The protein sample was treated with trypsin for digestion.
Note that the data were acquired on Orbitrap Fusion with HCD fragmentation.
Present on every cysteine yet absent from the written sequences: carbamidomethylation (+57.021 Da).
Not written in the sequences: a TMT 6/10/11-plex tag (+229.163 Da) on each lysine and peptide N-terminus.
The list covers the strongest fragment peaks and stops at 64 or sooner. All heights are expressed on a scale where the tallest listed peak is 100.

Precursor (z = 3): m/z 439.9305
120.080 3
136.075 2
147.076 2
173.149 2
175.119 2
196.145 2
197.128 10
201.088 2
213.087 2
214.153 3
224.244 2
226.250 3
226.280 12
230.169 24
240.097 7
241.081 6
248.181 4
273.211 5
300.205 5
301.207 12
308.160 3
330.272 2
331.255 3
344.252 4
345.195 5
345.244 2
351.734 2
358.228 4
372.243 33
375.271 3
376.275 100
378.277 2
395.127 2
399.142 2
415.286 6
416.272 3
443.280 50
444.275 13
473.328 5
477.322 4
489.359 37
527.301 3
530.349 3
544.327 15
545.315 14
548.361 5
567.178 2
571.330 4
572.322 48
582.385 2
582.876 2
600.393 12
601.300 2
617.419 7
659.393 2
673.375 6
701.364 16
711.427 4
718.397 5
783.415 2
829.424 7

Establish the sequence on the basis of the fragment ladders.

The precursor appears at m/z 439.9305 with charge 3+; its neutral mass is 1316.770 Da.

y ladder, starting at 19.018 for water plus a proton, read from the C-terminus:
y1 376.275: +357.257 = K(+229.16)
y2 489.359: +113.084 = L/I
y3 617.419: +128.060 = Q
Delta mass, final y ion to intact peptide (MH+): 700.36 = a gap that this step does not resolve

b series, reading in from the N-terminus, initial value a proton (1.007):
b1 301.207: +300.200 = A with the terminal +229.16
b2 372.243: +71.036 = A
b3 443.280: +71.037 = A
b4 572.322: +129.042 = E
b5 701.364: +129.042 = E
b6 829.424: +128.060 = Q
From the last b ion to the whole peptide (MH+, less water): 470.34 = maybe K(+229.16) + L/I; order not shown

Peptide match AAAEEQIK; calc. mass 1316.771 Da. Note that the steps do not separate L from I.

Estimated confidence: 99%
Peaks accounted for:
internal-AE: 201.088
whole tag: 230.169
a1: 273.211
b1: 301.207
a2: 344.252
b2: 372.243
y1: 376.275
a3: 415.286
b3: 443.280
y2: 489.359
a4: 544.327
b4: 572.322
y3-NH3: 600.393
y3: 617.419
precursor++: 659.393
b5: 701.364
b6: 829.424